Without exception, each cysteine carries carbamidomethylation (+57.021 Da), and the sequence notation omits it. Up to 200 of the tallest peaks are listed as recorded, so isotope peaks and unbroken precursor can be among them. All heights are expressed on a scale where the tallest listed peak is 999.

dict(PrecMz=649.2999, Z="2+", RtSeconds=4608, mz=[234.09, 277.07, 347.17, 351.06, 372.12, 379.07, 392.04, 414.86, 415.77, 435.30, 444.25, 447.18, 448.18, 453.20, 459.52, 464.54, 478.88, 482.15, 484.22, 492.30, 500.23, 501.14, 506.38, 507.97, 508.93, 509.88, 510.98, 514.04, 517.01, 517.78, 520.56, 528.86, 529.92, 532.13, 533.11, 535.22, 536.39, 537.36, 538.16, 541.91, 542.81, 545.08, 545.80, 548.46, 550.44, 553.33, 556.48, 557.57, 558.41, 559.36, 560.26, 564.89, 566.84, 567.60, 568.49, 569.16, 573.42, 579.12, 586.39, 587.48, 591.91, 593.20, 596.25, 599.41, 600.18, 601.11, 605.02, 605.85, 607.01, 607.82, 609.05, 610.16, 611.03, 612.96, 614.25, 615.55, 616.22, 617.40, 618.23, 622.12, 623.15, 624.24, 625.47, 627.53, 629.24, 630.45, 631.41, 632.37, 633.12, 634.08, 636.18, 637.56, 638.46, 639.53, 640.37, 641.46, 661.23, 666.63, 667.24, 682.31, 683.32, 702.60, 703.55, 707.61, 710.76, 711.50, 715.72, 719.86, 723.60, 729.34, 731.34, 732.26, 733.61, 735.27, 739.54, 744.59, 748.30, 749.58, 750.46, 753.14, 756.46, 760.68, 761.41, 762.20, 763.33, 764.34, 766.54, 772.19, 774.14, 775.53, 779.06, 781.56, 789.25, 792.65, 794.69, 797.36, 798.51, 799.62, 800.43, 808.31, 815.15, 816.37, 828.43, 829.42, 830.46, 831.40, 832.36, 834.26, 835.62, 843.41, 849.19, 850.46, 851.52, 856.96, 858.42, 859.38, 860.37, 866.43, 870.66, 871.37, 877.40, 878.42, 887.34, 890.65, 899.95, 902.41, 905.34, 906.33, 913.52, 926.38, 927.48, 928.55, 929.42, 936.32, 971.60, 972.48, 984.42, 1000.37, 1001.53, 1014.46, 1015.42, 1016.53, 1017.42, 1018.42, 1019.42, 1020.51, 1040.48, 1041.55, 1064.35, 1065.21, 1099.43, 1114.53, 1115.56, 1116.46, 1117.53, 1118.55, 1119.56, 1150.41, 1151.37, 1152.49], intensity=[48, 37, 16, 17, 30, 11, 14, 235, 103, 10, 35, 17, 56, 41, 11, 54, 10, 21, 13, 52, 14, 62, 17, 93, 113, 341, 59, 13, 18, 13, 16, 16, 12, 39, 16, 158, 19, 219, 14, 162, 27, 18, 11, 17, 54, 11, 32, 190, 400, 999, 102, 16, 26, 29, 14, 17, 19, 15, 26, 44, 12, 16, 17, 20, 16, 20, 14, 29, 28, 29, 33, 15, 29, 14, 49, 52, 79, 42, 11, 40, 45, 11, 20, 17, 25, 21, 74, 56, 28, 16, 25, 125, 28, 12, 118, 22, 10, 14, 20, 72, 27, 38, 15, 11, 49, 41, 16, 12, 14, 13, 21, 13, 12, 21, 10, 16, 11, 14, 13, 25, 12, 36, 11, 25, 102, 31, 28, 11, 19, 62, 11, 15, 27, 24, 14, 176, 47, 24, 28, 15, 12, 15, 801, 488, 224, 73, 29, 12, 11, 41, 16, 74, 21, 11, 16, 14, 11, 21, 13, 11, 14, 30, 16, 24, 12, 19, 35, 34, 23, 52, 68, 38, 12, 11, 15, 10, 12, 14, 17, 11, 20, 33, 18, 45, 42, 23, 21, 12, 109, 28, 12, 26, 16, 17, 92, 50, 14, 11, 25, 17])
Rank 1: (-17.03)-QIFEDFSDVSK
Confidence: 90%
Monoisotopic mass: 1296.5874 Da | Mass error: -1.7 ppm | Intensity explained: 15% | Bond coverage: 7 of 10 | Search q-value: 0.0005 | Neutral mass: 1296.585 Da | Residues whose order the peaks leave open: Q1-I2, D8-V9, S10-K11
Identified fragments:
537.36 → y9 2+
797.36 → y7
535.22 → y5
640.37 → prec-H2O 2+
1064.35 → b9
763.33 → b6
616.22 → b5
682.31 → y6
501.14 → b4
448.18 → y4
926.38 → y8
234.09 → y2
798.51 → y7 iso1
617.40 → b5 iso1
764.34 → b6 iso1
372.12 → b3
1065.21 → b9 iso1
683.32 → y6 iso1
536.39 → y5 iso1

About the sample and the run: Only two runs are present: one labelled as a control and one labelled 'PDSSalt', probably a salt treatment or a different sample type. The digest was prepared with trypsin. Precursor fragmentation: CID. The fragment scans are low resolution (about ±0.5 m/z).